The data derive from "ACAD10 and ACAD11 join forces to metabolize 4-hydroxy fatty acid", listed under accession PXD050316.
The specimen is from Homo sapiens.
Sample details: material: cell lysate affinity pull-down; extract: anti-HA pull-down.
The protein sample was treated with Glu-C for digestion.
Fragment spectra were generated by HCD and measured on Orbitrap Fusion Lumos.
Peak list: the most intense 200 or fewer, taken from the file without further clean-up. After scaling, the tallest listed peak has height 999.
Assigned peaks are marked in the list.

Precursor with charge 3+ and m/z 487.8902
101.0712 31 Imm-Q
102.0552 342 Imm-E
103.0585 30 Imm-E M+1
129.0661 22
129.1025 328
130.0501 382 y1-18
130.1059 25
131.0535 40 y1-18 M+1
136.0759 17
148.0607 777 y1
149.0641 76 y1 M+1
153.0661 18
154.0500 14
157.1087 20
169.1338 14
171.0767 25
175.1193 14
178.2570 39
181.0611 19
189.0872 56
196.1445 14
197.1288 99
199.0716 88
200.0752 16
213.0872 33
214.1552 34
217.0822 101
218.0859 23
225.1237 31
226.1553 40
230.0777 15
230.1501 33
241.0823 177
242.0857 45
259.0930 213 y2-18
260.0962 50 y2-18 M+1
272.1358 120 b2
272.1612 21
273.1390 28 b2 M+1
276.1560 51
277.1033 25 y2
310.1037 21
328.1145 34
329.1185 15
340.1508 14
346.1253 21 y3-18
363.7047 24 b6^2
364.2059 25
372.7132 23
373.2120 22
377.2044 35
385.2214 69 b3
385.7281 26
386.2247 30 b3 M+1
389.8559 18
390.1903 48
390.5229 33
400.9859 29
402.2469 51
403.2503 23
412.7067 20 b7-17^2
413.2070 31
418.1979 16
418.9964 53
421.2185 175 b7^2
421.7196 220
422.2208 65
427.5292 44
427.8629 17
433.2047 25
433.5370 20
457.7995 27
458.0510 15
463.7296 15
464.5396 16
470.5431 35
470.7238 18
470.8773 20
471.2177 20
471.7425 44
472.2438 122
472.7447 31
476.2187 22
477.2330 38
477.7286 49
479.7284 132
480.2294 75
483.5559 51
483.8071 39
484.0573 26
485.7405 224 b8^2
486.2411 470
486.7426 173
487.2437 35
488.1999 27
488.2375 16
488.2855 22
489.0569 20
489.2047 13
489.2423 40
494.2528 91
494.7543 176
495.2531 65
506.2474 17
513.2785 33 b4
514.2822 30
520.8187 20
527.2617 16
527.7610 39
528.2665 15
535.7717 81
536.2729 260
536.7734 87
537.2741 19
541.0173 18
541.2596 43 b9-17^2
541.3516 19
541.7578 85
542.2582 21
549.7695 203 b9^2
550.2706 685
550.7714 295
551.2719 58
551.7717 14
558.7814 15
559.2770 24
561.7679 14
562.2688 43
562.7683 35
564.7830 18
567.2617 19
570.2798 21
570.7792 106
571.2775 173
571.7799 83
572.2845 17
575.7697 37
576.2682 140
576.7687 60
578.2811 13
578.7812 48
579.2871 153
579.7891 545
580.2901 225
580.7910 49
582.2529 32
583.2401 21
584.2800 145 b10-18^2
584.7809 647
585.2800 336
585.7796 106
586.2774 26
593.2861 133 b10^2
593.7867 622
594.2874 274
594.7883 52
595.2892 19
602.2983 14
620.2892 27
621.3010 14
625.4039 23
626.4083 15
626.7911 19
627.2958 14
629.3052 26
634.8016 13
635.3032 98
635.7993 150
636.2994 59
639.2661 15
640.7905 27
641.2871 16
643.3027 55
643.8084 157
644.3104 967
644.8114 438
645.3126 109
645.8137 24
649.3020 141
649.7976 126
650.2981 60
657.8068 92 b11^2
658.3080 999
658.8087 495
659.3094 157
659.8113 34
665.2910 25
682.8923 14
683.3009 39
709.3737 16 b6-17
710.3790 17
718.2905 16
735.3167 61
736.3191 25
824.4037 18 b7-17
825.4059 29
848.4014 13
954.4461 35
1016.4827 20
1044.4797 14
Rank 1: RDLQGRDEQSEE
P(correct): 99%
Modifications: none
Elemental formula: C56H92N20O26
Theoretical neutral mass: 1460.6492 Da
Precursor mass error: -0.3 ppm
Backbone bonds with an ion: 9 of 11
Taxon: Homo sapiens
Observed mass: 1460.649 Da
Stretches of unproven order: R1-D2, G5-R6